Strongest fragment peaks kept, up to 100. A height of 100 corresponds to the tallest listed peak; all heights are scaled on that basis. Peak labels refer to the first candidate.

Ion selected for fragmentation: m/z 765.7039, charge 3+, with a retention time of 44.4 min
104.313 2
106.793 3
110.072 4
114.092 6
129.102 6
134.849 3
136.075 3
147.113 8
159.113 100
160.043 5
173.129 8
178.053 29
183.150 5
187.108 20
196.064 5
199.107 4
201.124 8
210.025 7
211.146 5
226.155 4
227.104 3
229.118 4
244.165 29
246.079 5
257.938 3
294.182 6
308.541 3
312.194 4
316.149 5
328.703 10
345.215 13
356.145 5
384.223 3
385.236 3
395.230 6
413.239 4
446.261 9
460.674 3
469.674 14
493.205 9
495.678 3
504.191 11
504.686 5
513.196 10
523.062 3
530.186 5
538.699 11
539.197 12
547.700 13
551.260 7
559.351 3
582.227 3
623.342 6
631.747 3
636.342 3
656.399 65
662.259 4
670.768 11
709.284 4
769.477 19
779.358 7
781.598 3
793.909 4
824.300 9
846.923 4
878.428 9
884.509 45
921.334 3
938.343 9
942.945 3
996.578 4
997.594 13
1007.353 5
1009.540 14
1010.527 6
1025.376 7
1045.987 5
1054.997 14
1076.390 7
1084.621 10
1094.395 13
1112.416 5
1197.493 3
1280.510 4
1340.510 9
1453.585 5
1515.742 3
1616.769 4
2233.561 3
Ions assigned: {"imm(H)": 110.072, "y1-H2O": 129.102, "y1": 147.113, "a2": 159.113, "internal SI-CO": 173.129, "internal LP-CO": 183.150, "b2": 187.108, "internal TP": 199.107, "internal SI": 201.124, "internal LP": 211.146, "y2-H2O": 226.155, "internal PE": 227.104, "internal ID": 229.118, "y2": 244.165, "internal PLT-H2O": 294.182, "internal PLT": 312.194, "internal SID": 316.149, "y6²⁺": 328.703, "y3": 345.215, "internal PEE": 356.145, "internal PLTT": 413.239, "y4": 446.261, "internal PEEH": 493.205, "y5": 559.351, "y6": 656.399, "y7": 769.477, "y8": 884.509, "y9": 997.594, "y19-H2O²⁺": 1045.987, "y19²⁺": 1054.997, "y10": 1084.621, "b12-H2O": 1280.510, "y14": 1515.742}
Likeliest peptide: SVPEEHTDDNSSIDLPLTTPK (confidence 99%)
Formula: C97H155N25O39
Calculated monoisotopic mass: 2294.0914 Da
Error: -0.7 ppm
Explained intensity: 56%
Bonds covered: 12 of 20
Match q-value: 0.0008
Measured neutral mass: 2294.090 Da
Peptide ends: one end was not made by the enzyme
Order not shown by the fragments: S1-V2, P3-T7, D8-S11

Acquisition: Digestion of the proteins employed trypsin. The peptide ions were fragmented by HCD; the mass spectrometer was Q Exactive.